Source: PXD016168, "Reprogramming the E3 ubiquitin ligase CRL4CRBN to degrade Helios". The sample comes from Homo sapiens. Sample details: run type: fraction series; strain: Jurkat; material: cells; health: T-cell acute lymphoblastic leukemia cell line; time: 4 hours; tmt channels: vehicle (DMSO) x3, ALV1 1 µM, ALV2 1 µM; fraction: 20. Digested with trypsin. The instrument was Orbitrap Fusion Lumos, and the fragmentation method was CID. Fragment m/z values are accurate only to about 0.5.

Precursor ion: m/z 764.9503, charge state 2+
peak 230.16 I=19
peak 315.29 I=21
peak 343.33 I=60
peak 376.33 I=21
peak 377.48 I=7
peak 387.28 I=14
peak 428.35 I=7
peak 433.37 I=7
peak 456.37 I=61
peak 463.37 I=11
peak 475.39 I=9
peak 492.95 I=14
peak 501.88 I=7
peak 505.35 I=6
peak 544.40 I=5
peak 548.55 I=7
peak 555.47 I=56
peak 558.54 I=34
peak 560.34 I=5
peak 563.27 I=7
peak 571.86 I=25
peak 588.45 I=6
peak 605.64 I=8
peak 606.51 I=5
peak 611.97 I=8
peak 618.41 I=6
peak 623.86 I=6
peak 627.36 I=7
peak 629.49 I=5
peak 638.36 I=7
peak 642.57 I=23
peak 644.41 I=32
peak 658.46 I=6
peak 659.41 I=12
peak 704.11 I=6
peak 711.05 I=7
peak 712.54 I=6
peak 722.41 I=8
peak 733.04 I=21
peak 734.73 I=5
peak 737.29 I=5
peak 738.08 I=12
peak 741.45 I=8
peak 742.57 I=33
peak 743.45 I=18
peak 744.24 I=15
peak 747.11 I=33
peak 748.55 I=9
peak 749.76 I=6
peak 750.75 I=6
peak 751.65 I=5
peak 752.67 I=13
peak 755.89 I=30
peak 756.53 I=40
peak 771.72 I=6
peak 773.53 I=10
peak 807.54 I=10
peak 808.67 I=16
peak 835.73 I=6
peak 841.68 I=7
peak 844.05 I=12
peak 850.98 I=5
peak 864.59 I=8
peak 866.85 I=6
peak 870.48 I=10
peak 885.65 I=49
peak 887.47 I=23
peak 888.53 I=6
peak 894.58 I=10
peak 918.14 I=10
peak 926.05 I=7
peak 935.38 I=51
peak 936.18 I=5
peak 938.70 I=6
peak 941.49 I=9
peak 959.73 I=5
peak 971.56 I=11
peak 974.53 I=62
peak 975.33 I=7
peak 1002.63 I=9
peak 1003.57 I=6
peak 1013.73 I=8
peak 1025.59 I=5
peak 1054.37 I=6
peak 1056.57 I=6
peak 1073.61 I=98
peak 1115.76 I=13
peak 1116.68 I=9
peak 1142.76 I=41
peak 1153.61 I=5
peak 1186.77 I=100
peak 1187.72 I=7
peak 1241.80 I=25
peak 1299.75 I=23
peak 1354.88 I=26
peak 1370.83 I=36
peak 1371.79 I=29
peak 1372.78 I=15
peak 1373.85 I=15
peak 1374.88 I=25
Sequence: (tmt)-LIVSNEQEVLR - very high
Modifications: a TMT 6/10/11-plex tag on the N-terminus; Theoretical neutral mass: 1527.8823 Da; Share of listed intensity explained: 46%; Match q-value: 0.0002; Source protein: Ankyrin repeat domain-containing protein 12 (ANKRD12, Q6UB98); Location: 1924-1934; Neutral mass: 1527.886 Da; Residues the ladder does not order: none
Matched peaks: 644.41 [y5] | 773.53 [y6] | 887.47 [y7] | 974.53 [y8] | 1073.61 [y9] | 1186.77 [y10] | 343.33 [b1] | 456.37 [b2] | 555.47 [b3] | 642.57 [b4] | 885.65 [b6] | 1013.73 [b7] | 1142.76 [b8] | 1241.80 [b9] | 1354.88 [b10] | 627.36 [y5-NH3] | 870.48 [y7-NH3] | 1056.57 [y9-NH3] | 315.29 [a1] | 428.35 [a2] | 387.28 [y3 or y6(2+)] | 755.89 [p-H2O(2+)] | 888.53 [y7+i] | 1187.72 [y10+i]